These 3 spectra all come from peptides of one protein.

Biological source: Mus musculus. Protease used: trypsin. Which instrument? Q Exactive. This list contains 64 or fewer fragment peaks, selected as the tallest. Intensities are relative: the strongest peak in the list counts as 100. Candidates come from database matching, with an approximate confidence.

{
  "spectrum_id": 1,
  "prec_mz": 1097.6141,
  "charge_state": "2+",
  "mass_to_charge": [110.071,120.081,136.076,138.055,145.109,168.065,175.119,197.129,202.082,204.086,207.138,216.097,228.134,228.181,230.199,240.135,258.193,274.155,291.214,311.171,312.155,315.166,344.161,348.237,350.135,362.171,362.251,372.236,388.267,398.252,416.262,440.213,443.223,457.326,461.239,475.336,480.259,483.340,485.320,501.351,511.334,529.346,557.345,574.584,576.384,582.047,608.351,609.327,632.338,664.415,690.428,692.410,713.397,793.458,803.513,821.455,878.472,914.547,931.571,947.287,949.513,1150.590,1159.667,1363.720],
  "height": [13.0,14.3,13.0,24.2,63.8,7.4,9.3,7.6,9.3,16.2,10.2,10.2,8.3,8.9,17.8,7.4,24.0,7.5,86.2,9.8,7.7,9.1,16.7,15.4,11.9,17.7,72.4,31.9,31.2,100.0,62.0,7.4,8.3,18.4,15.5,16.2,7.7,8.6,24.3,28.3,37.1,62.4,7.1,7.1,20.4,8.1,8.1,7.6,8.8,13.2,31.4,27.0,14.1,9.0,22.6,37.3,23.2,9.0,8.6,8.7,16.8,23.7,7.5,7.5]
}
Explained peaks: 291.214 y1 +K(+144.10), 362.251 y2 +A, 475.336 y3 +I, 576.384 y4 +T, 690.428 y5 +N, 803.513 y6 +L, 931.571 y7 +Q, 258.193 b1 +(+144.10)-I, 416.262 b3 +GT, 529.346 b4 +I, 692.410 b5 +Y, 821.455 b6 +E, 878.472 b7 +G, 949.513 b8 +A, 1150.590 b10 +SN, 457.326 y3-H2O, 914.547 y7-NH3, 398.252 b3-H2O, 511.334 b4-H2O, 230.199 a1, 388.267 a3, 501.351 a4, 664.415 a5, 793.458 a6, 202.082 internal SN, 216.097 internal NT, 228.134 internal NI, 315.166 internal SNI, 350.135 internal YEG, 443.223 internal SNIQ, 136.076 imm Y, 145.109 intact tag
Possible peptides:
1. (+144.10)-IGTIYEGASNIQLNTIAK(+144.10) 99%

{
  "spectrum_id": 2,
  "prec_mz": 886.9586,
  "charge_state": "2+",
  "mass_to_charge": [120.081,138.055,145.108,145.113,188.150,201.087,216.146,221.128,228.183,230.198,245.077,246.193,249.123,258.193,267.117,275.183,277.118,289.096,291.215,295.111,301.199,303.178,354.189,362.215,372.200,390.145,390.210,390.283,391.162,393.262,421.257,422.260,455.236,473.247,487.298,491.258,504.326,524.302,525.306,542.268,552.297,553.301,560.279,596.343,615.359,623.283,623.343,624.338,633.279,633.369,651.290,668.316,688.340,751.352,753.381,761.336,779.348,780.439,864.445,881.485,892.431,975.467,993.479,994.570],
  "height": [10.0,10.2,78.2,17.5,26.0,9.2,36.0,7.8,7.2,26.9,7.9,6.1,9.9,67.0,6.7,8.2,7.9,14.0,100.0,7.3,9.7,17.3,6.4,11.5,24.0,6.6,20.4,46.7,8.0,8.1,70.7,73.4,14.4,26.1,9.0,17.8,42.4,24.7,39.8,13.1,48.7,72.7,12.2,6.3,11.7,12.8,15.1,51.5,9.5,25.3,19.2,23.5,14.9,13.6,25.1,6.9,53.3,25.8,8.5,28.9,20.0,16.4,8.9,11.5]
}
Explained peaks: 291.215 y1 +K(+144.10), 390.283 y2 +V, 504.326 y3 +N, 633.369 y4 +E, 780.439 y5 +F, 881.485 y6 +T, 994.570 y7 +L, 216.146 b1 +(+144.10)-A, 303.178 b2 +S, 390.210 b3 +S, 491.258 b4 +T, 651.290 b5 +C(+57.02), 779.348 b6 +Q, 892.431 b7 +L, 993.479 b8 +T, 487.298 y3-NH3, 615.359 y4-H2O, 553.301 y8-NH3(2+), 372.200 b3-H2O, 473.247 b4-H2O, 633.279 b5-H2O, 761.336 b6-H2O, 975.467 b8-H2O, 188.150 a1, 275.183 a2, 362.215 a3, 751.352 a6, 221.128 internal TF-CO, 249.123 internal TF, 277.118 internal FE, 289.096 internal C(+57.02)Q, 390.145 internal TC(+57.02)Q, 391.162 internal FEN, 120.081 imm F, 145.108 intact tag
Possible peptides:
1. (+144.10)-ASSTC(+57.02)QLTFENVK(+144.10) 99%

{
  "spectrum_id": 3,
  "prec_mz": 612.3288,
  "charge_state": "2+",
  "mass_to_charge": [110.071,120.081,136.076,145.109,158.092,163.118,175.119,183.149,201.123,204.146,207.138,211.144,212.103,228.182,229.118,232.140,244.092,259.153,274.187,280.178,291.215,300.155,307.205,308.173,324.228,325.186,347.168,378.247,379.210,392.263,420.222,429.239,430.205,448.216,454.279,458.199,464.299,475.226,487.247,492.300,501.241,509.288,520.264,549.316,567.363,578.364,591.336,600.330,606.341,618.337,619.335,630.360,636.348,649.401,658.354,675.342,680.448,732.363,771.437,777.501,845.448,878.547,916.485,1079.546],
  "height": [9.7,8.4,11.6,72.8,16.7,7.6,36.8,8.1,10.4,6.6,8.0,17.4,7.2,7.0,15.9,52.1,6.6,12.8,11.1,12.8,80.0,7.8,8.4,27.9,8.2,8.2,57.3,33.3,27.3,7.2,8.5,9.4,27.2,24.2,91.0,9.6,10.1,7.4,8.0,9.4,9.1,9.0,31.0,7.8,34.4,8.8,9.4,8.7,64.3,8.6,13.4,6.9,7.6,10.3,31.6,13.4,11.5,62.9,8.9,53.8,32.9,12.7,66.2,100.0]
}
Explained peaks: 175.119 y1 +R, 232.140 y2 +G, 475.226 y4 +NE, 675.342 y6 +SL, 732.363 y7 +G, 845.448 y8 +I, 916.485 y9 +A, 308.173 b1 +(+144.10)-Y, 379.210 b2 +A, 549.316 b4 +IG, 636.348 b5 +S, 158.092 y1-NH3, 458.199 y4-NH3, 618.337 b5-H2O, 280.178 a1, 464.299 a3, 136.076 imm Y, 145.109 intact tag
Possible peptides:
1. (+144.10)-YAIGSLNEGR 99%

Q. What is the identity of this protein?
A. Short/branched chain specific acyl-CoA dehydrogenase, mitochondrial (Acadsb, Q9DBL1).

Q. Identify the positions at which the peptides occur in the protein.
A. ASSTCQLTFENVK (257-269), YAIGSLNEGR (285-294), IGTIYEGASNIQLNTIAK (409-426).

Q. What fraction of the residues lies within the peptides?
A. Of 432 residues, they cover 41 (9%).